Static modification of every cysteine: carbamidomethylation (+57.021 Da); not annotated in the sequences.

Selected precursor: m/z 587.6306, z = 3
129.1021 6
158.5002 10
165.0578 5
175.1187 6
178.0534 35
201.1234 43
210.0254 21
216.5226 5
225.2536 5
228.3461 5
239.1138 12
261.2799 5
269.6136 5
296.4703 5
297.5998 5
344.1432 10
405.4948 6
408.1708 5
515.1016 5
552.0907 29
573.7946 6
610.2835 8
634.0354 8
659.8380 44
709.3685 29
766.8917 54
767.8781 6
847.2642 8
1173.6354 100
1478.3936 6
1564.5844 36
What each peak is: 175.1187 y1 | 573.7946 y9++ | 659.8380 y11++ | 709.3685 y12++ | 766.8917 y13++ | 344.1432 b3 | 201.1234 a2
Match: DLDVTATNRETLEQR, fairly confident
Calculated mass: 1759.8701 Da | Error: -0.0 ppm | Matched intensity: 36% | Backbone bonds with an ion: 5 of 14 | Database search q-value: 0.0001 | Species: Escherichia coli | Precursor neutral mass: 1759.870 Da | Order not shown by the fragments: D1-L2, T5-A6, T7-Q14

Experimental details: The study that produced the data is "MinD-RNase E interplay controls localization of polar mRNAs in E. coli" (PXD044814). Derived from Escherichia coli. Recorded for this sample: strain: chi1488 (minicell-producing); material: minicells (cell poles); extract: anti-GFP pull-down of MS2-GFP-bound RNA, on-bead tryptic digest. Enzyme used for proteolysis: trypsin. For these measurements the instrument was Q Exactive Plus. Fragments with a clear isotope pattern were recalculated as singly charged ions.